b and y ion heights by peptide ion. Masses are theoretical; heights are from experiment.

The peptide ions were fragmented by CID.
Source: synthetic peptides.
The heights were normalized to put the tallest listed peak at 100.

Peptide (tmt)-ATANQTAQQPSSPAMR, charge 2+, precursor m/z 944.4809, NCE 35
301.207 5 b1
377.197 2 y3
402.255 10 b2
473.292 9 b3
474.249 17 y4
561.281 8 y5
587.335 15 b4
648.313 6 y6
715.394 28 b5
743.857 2 y14^2
745.366 100 y7
794.381 1 y15^2
816.441 22 b6
873.425 23 y8
887.478 23 b7
1001.483 18 y9
1015.537 36 b8
1072.520 23 y10
1143.596 70 b9
1173.568 27 y11
1240.648 2 b10
1301.627 12 y12
1327.680 7 b11
1414.712 12 b12
1415.670 26 y13
1486.707 14 y14
1582.802 1 b14
1587.754 18 y15
1713.843 7 b15

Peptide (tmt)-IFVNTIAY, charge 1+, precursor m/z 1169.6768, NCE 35
343.254 4 b1
490.323 17 b2
589.391 22 b3
703.434 27 b4
804.482 59 b5
917.566 92 b6
988.603 100 b7

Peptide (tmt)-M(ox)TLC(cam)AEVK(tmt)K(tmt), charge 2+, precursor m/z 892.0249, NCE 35
376.276 100 y1
377.206 28 b1
478.253 15 b2
481.326 4 y4^2
516.845 6 y5^2
591.337 17 b3
596.860 14 y6^2
653.402 20 y7^2
703.926 35 y8^2
704.391 51 b8^2
733.534 77 y2
751.368 36 b4
822.405 20 b5
832.602 100 y3
951.448 43 b6
961.645 28 y4
1032.682 33 y5
1050.516 28 b7
1192.712 62 y6
1305.797 30 y7
1406.844 37 y8
1407.774 48 b8

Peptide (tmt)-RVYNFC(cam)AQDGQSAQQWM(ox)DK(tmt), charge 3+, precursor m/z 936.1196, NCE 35
376.276 23 y1
386.271 3 b1
412.712 1 y4^2
455.261 2 b5^2
476.742 1 y5^2
485.340 1 b2
491.303 12 y2
535.276 5 b6^2
570.795 3 b7^2
576.289 2 y7^2
619.805 1 y8^2
634.824 11 b8^2
638.338 12 y3
648.403 5 b3
683.835 8 y9^2
692.337 100 b9^2
712.346 2 y10^2
720.848 6 b10^2
762.446 9 b4
769.859 2 y11^2
784.878 33 b11^2
824.417 23 y4
828.393 24 b12^2
833.888 1 y12^2
863.912 25 b13^2
869.407 3 y13^2
909.514 43 b5
949.422 1 y14^2
952.476 9 y5
991.971 55 b15^2
1022.956 1 y15^2
1069.545 5 b6
1079.978 2 y16^2
1080.535 9 y6
1085.010 14 b16^2
1140.582 8 b7
1151.572 5 y7
1158.528 9 b17^2
1216.042 25 b18^2
1238.604 9 y8
1268.641 8 b8
1366.662 2 y9
1383.668 14 b9
1423.684 25 y10
1440.689 2 b10
1538.711 2 y11
1568.748 5 b11
1655.780 2 b12
1726.817 4 b13
1854.875 3 b14

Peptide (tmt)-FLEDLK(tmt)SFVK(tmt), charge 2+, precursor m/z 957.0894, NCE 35
376.276 74 y1
377.239 26 b1
475.344 17 y2
490.323 13 b2
533.855 6 y5^2
590.397 100 y6^2
602.871 13 b6^2
619.365 14 b3
622.413 16 y3
646.387 9 b7^2
647.910 24 y7^2
709.445 48 y4
712.432 9 y8^2
719.921 20 b8^2
734.392 92 b4
768.974 59 y9^2
847.476 16 b5
1066.703 24 y5
1179.786 89 y6
1204.734 45 b6
1291.766 7 b7
1294.813 21 y7
1423.856 20 y8
1438.835 9 b8
1536.940 10 y9
1537.903 54 b9

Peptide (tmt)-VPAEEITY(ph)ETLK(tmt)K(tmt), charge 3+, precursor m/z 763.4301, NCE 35
329.239 23 b1
367.270 4 y2^2
376.276 14 y1
423.812 2 y3^2
474.336 7 y4^2
497.328 2 b3
538.858 2 y5^2
626.371 4 b4
660.372 2 y6^2
710.896 14 y7^2
733.534 8 y2
755.414 4 b5
767.438 2 y8^2
831.960 2 y9^2
846.618 3 y3
868.498 5 b6
896.481 3 y10^2
931.999 36 y11^2
947.665 4 y4
957.007 18 b12^2
969.545 2 b7
980.526 100 y12^2
1076.708 2 y5
1341.618 2 b9
1420.785 1 y7

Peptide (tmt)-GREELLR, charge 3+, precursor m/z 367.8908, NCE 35
175.119 34 y1
201.147 8 y3^2
222.150 20 b2^2
265.668 3 y4^2
287.192 24 b1
288.203 44 y2
330.190 2 y5^2
351.193 98 b4^2
401.287 54 y3
407.735 48 b5^2
408.240 29 y6^2
443.293 1 b2
464.277 100 b6^2
530.330 19 y4
659.372 6 y5
814.462 2 b5
815.473 2 y6

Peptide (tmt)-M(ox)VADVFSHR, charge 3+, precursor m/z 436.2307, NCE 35
156.593 3 y2^2
175.119 8 y1
200.109 6 y3^2
273.643 68 y4^2
312.178 14 y2
323.177 77 y5^2
377.206 9 b1
399.210 97 y3
476.274 44 b2
546.278 100 y4
547.311 75 b3
566.787 3 b8^2
645.347 10 y5
662.338 88 b4
760.374 19 y6
761.406 54 b5
908.475 2 b6
995.507 1 b7

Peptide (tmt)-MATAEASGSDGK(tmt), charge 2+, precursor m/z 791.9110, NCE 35
361.211 17 b1
376.276 12 y1
425.727 1 y7^2
432.248 27 b2
433.297 100 y2
533.295 22 b3
548.324 7 y3
576.291 1 y10^2
604.333 19 b4
611.809 2 y11^2
635.356 9 y4
692.378 20 y5
733.375 57 b5
779.410 27 y6
804.412 23 b6
850.447 34 y7
891.444 15 b7
948.466 4 b8
979.489 14 y8
1035.498 3 b9
1050.526 20 y9
1150.525 79 b10
1151.574 51 y10
1207.546 10 b11
1222.611 17 y11

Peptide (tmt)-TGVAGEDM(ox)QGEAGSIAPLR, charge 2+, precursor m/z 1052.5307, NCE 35
487.308 29 b3
558.345 14 b4
744.409 29 b6
784.468 43 y8
859.436 100 b7
1245.626 57 y12
1320.594 14 b11
1546.717 14 y15

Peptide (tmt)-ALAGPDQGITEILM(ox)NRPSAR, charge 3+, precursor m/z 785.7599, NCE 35
414.291 50 b2
430.241 25 y4
485.328 25 b3
754.430 100 b6
801.425 50 y14^2
935.976 25 y17^2
939.510 50 b8
963.519 25 b16^2
971.494 25 y18^2
1028.036 25 y19^2
1091.080 25 b19^2

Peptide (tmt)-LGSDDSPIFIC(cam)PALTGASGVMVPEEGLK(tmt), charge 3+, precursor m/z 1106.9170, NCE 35
376.276 2 y1
546.381 3 y3
602.335 3 b4
675.424 2 y4
717.362 3 b5
804.466 5 y5
901.519 100 y6
943.019 1 y17^2
1000.588 26 y7
1014.531 16 b8
1023.034 3 y18^2
1079.576 1 y19^2
1131.628 18 y8
1161.599 14 b9
1230.697 4 y9
1258.179 2 y22^2
1274.683 36 b10
1287.718 5 y10
1374.750 2 y11
1434.714 13 b11
1602.803 2 b13
1603.856 2 y14
1715.888 4 b14
1716.940 3 y15
1816.935 2 b15

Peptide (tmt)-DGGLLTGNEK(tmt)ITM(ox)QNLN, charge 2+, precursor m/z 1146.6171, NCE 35
345.197 25 b1
459.240 8 b3
572.324 17 b4
685.408 25 b5
722.414 17 b10^2
778.956 17 b11^2
786.456 25 b6
829.480 33 b12^2
849.413 8 y7
902.998 17 b13^2
957.520 17 b8
967.027 33 b14^2
1024.048 58 b15^2
1080.590 100 b16^2
1086.563 25 b9
1443.821 17 b10
1506.778 17 y11
1556.905 33 b11
1607.826 8 y12
1657.953 8 b12
1948.037 17 y16

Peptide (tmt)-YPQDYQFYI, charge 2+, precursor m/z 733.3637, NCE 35
295.165 28 y2
393.234 28 b1
442.234 17 y3
490.286 11 b2
570.292 22 y4
618.345 17 b3
848.383 6 y6
896.435 22 b5
1024.494 50 b6
1073.494 17 y8
1171.562 100 b7